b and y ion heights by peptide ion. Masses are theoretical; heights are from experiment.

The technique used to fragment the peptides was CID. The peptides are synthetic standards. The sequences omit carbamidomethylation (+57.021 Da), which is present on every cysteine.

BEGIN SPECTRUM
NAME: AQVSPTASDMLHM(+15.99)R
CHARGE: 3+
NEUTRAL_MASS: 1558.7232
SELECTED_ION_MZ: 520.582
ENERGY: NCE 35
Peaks
m/z: 1077.48, ab: 1, ion: y9
m/z: 988.44, ab: 1, ion: b10
m/z: 976.43, ab: 1, ion: y8
m/z: 905.40, ab: 1, ion: y7
m/z: 857.40, ab: 1, ion: b9
m/z: 818.36, ab: 1, ion: y6
m/z: 744.85, ab: 1, ion: y13²⁺
m/z: 742.37, ab: 1, ion: b8
m/z: 703.34, ab: 1, ion: y5
m/z: 693.31, ab: 1, ion: b13²⁺
m/z: 680.82, ab: 100, ion: y12²⁺
m/z: 655.34, ab: 1, ion: b7
m/z: 631.29, ab: 47, ion: y11²⁺
m/z: 619.80, ab: 1, ion: b12²⁺
m/z: 587.77, ab: 23, ion: y10²⁺
m/z: 584.30, ab: 1, ion: b6
m/z: 572.30, ab: 2, ion: y4
m/z: 539.24, ab: 1, ion: y9²⁺
m/z: 488.72, ab: 2, ion: y8²⁺
m/z: 483.26, ab: 1, ion: b5
m/z: 459.21, ab: 2, ion: y3
m/z: 453.20, ab: 1, ion: y7²⁺
m/z: 409.69, ab: 1, ion: y6²⁺
m/z: 386.20, ab: 3, ion: b4
m/z: 352.17, ab: 1, ion: y5²⁺
m/z: 322.15, ab: 1, ion: y2
m/z: 299.17, ab: 9, ion: b3
m/z: 286.65, ab: 1, ion: y4²⁺
m/z: 230.11, ab: 1, ion: y3²⁺
m/z: 200.10, ab: 21, ion: b2
m/z: 175.12, ab: 1, ion: y1
END SPECTRUM

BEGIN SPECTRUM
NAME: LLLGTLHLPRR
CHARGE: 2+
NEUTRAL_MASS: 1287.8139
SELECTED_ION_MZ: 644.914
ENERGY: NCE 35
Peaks
m/z: 1175.74, ab: 1, ion: y10
m/z: 1114.71, ab: 100, ion: b10
m/z: 1062.65, ab: 10, ion: y9
m/z: 958.61, ab: 7, ion: b9
m/z: 949.57, ab: 11, ion: y8
m/z: 892.55, ab: 7, ion: y7
m/z: 861.56, ab: 55, ion: b8
m/z: 791.50, ab: 12, ion: y6
m/z: 748.47, ab: 36, ion: b7
m/z: 678.42, ab: 28, ion: y5
m/z: 611.41, ab: 17, ion: b6
m/z: 588.37, ab: 58, ion: y10²⁺
m/z: 557.86, ab: 15, ion: b10²⁺
m/z: 541.36, ab: 19, ion: y4
m/z: 531.83, ab: 51, ion: y9²⁺
m/z: 498.33, ab: 33, ion: b5
m/z: 475.29, ab: 26, ion: y8²⁺
m/z: 446.78, ab: 10, ion: y7²⁺
m/z: 431.28, ab: 4, ion: b8²⁺
m/z: 428.27, ab: 35, ion: y3
m/z: 397.28, ab: 6, ion: b4
m/z: 396.25, ab: 14, ion: y6²⁺
m/z: 340.26, ab: 11, ion: b3
m/z: 339.71, ab: 8, ion: y5²⁺
m/z: 331.22, ab: 10, ion: y2
m/z: 227.18, ab: 19, ion: b2
END SPECTRUM

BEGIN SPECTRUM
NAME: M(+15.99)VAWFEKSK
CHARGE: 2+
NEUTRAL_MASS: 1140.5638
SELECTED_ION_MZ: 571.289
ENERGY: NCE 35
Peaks
m/z: 995.47, ab: 15, ion: b8
m/z: 994.54, ab: 13, ion: y8
m/z: 908.43, ab: 5, ion: b7
m/z: 895.47, ab: 100, ion: y7
m/z: 824.43, ab: 72, ion: y6
m/z: 780.34, ab: 17, ion: b6
m/z: 651.30, ab: 7, ion: b5
m/z: 638.35, ab: 47, ion: y5
m/z: 504.23, ab: 16, ion: b4
m/z: 498.24, ab: 14, ion: b8²⁺
m/z: 497.77, ab: 10, ion: y8²⁺
m/z: 491.28, ab: 15, ion: y4
m/z: 454.72, ab: 5, ion: b7²⁺
m/z: 448.24, ab: 23, ion: y7²⁺
m/z: 362.24, ab: 22, ion: y3
m/z: 318.15, ab: 40, ion: b3
m/z: 247.11, ab: 26, ion: b2
m/z: 234.14, ab: 9, ion: y2
END SPECTRUM

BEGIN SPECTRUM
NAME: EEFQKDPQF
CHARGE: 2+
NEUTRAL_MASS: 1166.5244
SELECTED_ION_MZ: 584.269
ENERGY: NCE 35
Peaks
m/z: 1038.49, ab: 1, ion: y8
m/z: 1002.45, ab: 11, ion: b8
m/z: 909.45, ab: 31, ion: y7
m/z: 874.39, ab: 9, ion: b7
m/z: 777.34, ab: 41, ion: b6
m/z: 762.38, ab: 29, ion: y6
m/z: 662.31, ab: 6, ion: b5
m/z: 634.32, ab: 93, ion: y5
m/z: 534.22, ab: 11, ion: b4
m/z: 506.22, ab: 38, ion: y4
m/z: 501.73, ab: 100, ion: b8²⁺
m/z: 455.23, ab: 56, ion: y7²⁺
m/z: 406.16, ab: 7, ion: b3
m/z: 391.20, ab: 78, ion: y3
m/z: 389.17, ab: 4, ion: b6²⁺
m/z: 381.69, ab: 8, ion: y6²⁺
m/z: 331.66, ab: 1, ion: b5²⁺
m/z: 294.14, ab: 6, ion: y2
m/z: 259.09, ab: 13, ion: b2
m/z: 166.09, ab: 7, ion: y1
END SPECTRUM

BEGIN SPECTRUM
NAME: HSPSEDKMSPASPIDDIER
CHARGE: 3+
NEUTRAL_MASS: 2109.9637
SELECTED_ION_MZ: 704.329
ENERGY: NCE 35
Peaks
m/z: 1573.75, ab: 1, ion: y14
m/z: 1458.73, ab: 1, ion: y13
m/z: 1330.63, ab: 1, ion: y12
m/z: 1254.54, ab: 1, ion: b12
m/z: 1199.59, ab: 4, ion: y11
m/z: 1167.51, ab: 1, ion: b11
m/z: 1112.56, ab: 9, ion: y10
m/z: 1096.47, ab: 1, ion: b10
m/z: 1015.51, ab: 3, ion: y9
m/z: 999.42, ab: 4, ion: b9
m/z: 987.46, ab: 15, ion: y18²⁺
m/z: 968.93, ab: 4, ion: b18²⁺
m/z: 944.47, ab: 100, ion: y8
m/z: 943.94, ab: 100, ion: y17²⁺
m/z: 912.39, ab: 3, ion: b8
m/z: 904.41, ab: 2, ion: b17²⁺
m/z: 895.42, ab: 3, ion: y16²⁺
m/z: 857.44, ab: 26, ion: y7
m/z: 847.87, ab: 3, ion: b16²⁺
m/z: 790.36, ab: 4, ion: b15²⁺
m/z: 787.38, ab: 4, ion: y14²⁺
m/z: 781.35, ab: 7, ion: b7
m/z: 760.38, ab: 2, ion: y6
m/z: 732.84, ab: 1, ion: b14²⁺
m/z: 729.87, ab: 2, ion: y13²⁺
m/z: 676.30, ab: 6, ion: b13²⁺
m/z: 665.82, ab: 1, ion: y12²⁺
m/z: 653.25, ab: 4, ion: b6
m/z: 647.30, ab: 5, ion: y5
m/z: 627.77, ab: 8, ion: b12²⁺
m/z: 600.30, ab: 8, ion: y11²⁺
m/z: 584.26, ab: 4, ion: b11²⁺
m/z: 556.78, ab: 17, ion: y10²⁺
m/z: 548.74, ab: 1, ion: b10²⁺
m/z: 538.23, ab: 2, ion: b5
m/z: 532.27, ab: 9, ion: y4
m/z: 508.26, ab: 1, ion: y9²⁺
m/z: 500.21, ab: 5, ion: b9²⁺
m/z: 472.74, ab: 3, ion: y8²⁺
m/z: 456.70, ab: 2, ion: b8²⁺
m/z: 429.22, ab: 6, ion: y7²⁺
m/z: 417.25, ab: 7, ion: y3
m/z: 409.18, ab: 1, ion: b4
m/z: 391.18, ab: 1, ion: b7²⁺
m/z: 327.13, ab: 1, ion: b6²⁺
m/z: 324.15, ab: 1, ion: y5²⁺
m/z: 304.16, ab: 1, ion: y2
m/z: 225.10, ab: 6, ion: b2
m/z: 209.13, ab: 1, ion: y3²⁺
END SPECTRUM

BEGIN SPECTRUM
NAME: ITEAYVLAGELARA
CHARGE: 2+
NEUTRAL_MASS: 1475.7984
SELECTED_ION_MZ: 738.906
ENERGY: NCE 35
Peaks
m/z: 1387.76, ab: 1, ion: b13
m/z: 1363.72, ab: 1, ion: y13
m/z: 1262.67, ab: 2, ion: y12
m/z: 1231.66, ab: 10, ion: b12
m/z: 1160.62, ab: 6, ion: b11
m/z: 1133.63, ab: 2, ion: y11
m/z: 1062.59, ab: 5, ion: y10
m/z: 1047.54, ab: 6, ion: b10
m/z: 918.49, ab: 5, ion: b9
m/z: 899.53, ab: 11, ion: y9
m/z: 861.47, ab: 19, ion: b8
m/z: 800.46, ab: 16, ion: y8
m/z: 790.43, ab: 8, ion: b7
m/z: 694.38, ab: 100, ion: b13²⁺
m/z: 687.38, ab: 20, ion: y7
m/z: 682.36, ab: 1, ion: y13²⁺
m/z: 677.35, ab: 11, ion: b6
m/z: 616.34, ab: 41, ion: y6
m/z: 578.28, ab: 4, ion: b5
m/z: 567.32, ab: 1, ion: y11²⁺
m/z: 559.32, ab: 8, ion: y5
m/z: 450.27, ab: 1, ion: y9²⁺
m/z: 430.28, ab: 6, ion: y4
m/z: 415.22, ab: 2, ion: b4
m/z: 344.19, ab: 1, ion: y7²⁺
m/z: 344.18, ab: 1, ion: b3
m/z: 317.19, ab: 4, ion: y3
m/z: 246.16, ab: 5, ion: y2
m/z: 215.14, ab: 1, ion: b2
END SPECTRUM